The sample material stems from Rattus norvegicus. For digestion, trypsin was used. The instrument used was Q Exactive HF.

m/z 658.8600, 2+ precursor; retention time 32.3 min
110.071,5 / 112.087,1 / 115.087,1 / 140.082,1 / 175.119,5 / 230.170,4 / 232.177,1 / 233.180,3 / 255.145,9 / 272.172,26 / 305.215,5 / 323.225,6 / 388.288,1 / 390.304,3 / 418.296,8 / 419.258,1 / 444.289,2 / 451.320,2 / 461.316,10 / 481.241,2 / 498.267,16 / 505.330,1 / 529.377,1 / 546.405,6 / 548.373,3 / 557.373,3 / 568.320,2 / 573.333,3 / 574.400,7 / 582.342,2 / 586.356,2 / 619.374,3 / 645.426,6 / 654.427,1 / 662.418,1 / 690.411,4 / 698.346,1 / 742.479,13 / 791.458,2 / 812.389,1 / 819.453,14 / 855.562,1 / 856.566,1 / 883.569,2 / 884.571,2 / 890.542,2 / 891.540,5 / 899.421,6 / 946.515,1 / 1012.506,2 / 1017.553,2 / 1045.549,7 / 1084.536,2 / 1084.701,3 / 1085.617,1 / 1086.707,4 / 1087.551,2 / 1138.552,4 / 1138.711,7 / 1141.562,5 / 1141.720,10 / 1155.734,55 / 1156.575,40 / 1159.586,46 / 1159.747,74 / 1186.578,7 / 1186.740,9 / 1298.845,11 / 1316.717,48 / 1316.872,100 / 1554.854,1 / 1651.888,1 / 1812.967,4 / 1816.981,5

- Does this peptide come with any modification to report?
  Yes, this peptide carries a TMTpro tag on the N-terminus.

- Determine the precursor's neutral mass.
  Mass (neutral) 1315.705 Da, computed as (m/z − 1.00728) × 2.

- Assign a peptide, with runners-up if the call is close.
  - [TMTpro]-ISNAEPEPR | confident, 99%

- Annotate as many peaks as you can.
  1316.717: precursor; 272.172: y2; 498.267: y4; 819.453: b5; 255.145: y2-NH3; 418.296: b1; 1045.549: b7; 899.421: y8; 175.119: y1; 305.215: whole tag; 690.411: b4; 390.304: a1; 619.374: b3; 791.458: a5; 481.241: y4-NH3; 1017.553: a7; 112.087: R-NH3 immonium; 812.389: y7; 505.330: b2; 698.346: y6; 662.418: a4

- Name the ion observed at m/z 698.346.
  At m/z 698.346: y6, corresponding to the last 6 residues (AEPEPR), charge 1+.

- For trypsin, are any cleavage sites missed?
  No.

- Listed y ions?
  y1, y2, y4, y6, y7 and y8.